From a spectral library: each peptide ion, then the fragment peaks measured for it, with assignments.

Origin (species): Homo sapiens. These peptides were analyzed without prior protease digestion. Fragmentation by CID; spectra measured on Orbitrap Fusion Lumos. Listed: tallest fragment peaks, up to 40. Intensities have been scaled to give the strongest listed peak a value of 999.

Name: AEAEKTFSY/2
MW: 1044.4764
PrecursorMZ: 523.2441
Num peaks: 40
151.086 70
155.082 32
165.055 23
173.092 111 a2
178.254 41
178.264 100
182.081 115 y1
201.087 270 b2
215.139 20
269.113 128 y2
272.124 61 b3
401.165 80 b4
411.187 29
416.182 35 y3
423.207 43 y7²⁺
432.707 25 b8²⁺
436.735 34
457.734 29
465.253 22
466.292 21
492.716 41
496.725 23
500.242 20
504.755 36
505.235 100
505.365 24
505.568 20
505.802 25
507.105 25
630.309 52 b6
631.315 53
645.323 131 y5
759.376 47
774.367 194 y6
777.378 156 b7
827.393 64 y7-H2O
831.360 20
831.457 73
845.404 999 y7
864.407 268 b8
Confidence: 0.99

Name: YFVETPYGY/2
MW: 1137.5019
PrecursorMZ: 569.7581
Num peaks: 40
151.075 93
151.087 230
178.257 382
178.267 90
182.081 145 y1
184.073 156
219.149 100
239.102 90 y2
279.134 133
329.181 116
343.160 106
435.763 134
439.218 106
446.715 85
456.245 184
478.839 166
499.219 916 y4
504.742 266
524.306 87
538.970 79
539.250 873 b4
541.334 162
551.318 169
552.251 153
552.305 204
600.266 999 y5
622.289 196 b5-H2O
640.298 609 b5
729.307 79 y6
808.467 145
809.475 532
852.394 95
862.587 100
882.401 110 b7-H2O
892.423 193
900.410 158 b7
909.410 109
957.447 157
1008.487 133
1009.654 195
Confidence: 0.99

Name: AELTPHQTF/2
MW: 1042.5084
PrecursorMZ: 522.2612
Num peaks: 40
155.082 42
166.086 39 y1
173.092 163 a2
178.264 30
201.087 344 b2
215.139 62 internal LT
217.082 39
245.077 41
267.134 28 y2
314.171 237 b3
370.197 42
387.224 38 a4
397.208 142 b4-H2O
400.274 66
413.217 131 y7-H2O²⁺
415.219 434 b4
422.222 393 y7²⁺
430.717 118 b8-H2O²⁺
439.722 85 b8²⁺
455.789 43
464.795 40
465.767 52
495.246 39
504.251 285
505.245 26
513.255 46 precursor-H2O²⁺
513.758 209
532.252 106 y4
555.363 27
611.294 106 y5-H2O
629.305 999 y5
630.358 35
686.457 55
712.343 40 y6-H2O
730.353 791 y6
761.387 29
777.389 35 b7
825.426 156 y7-H2O
843.437 690 y7
878.437 154 b8
Confidence: 0.99

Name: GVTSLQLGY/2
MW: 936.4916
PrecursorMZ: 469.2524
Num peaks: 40
151.078 258
151.090 230
178.256 407
178.266 219
182.081 179 y1
202.107 131
239.102 275 y2
284.683 57
317.880 56
322.086 154
328.184 162
343.825 163
345.176 129 b4
352.187 999 y3
377.154 209
422.240 57
423.162 99
425.147 132
433.150 107
433.184 104
436.565 61
439.691 67
440.250 675 b5-H2O
445.609 55
447.589 126
451.126 64
451.159 96
451.195 486
451.229 100
480.246 719 y4
502.297 61
568.312 122 b6-H2O
586.320 993 b6
593.331 121 y5
600.787 117
680.363 111 y6
699.404 381 b7
733.316 67
738.414 65 b8-H2O
756.427 180 b8
Confidence: 0.99

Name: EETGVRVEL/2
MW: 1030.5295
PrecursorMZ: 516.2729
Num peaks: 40
178.256 113
229.118 162
241.082 75 b2-H2O
243.134 162 y2-H2O
259.092 75 b2
272.160 299
331.129 76
332.136 158
342.130 94 b3-H2O
347.228 144
360.213 130 y3
381.139 86
385.219 349 internal RVE
386.201 94 b7²⁺
387.229 169 y7²⁺
399.150 336 b4-H2O
403.229 445
441.718 103 b8-H2O²⁺
450.724 158 b8²⁺
460.312 93
462.272 81
470.224 623
480.282 348
498.171 175
498.219 999 b5-H2O
498.257 362
498.294 517
498.735 102
499.288 289 y4-NH3
571.270 74
615.381 90 y5
654.320 309 b6-H2O
672.404 194 y6
673.317 98
684.356 118
753.389 292 b7-H2O
773.451 250 y7
802.467 156
864.423 139
882.432 616 b8-H2O
Confidence: 0.99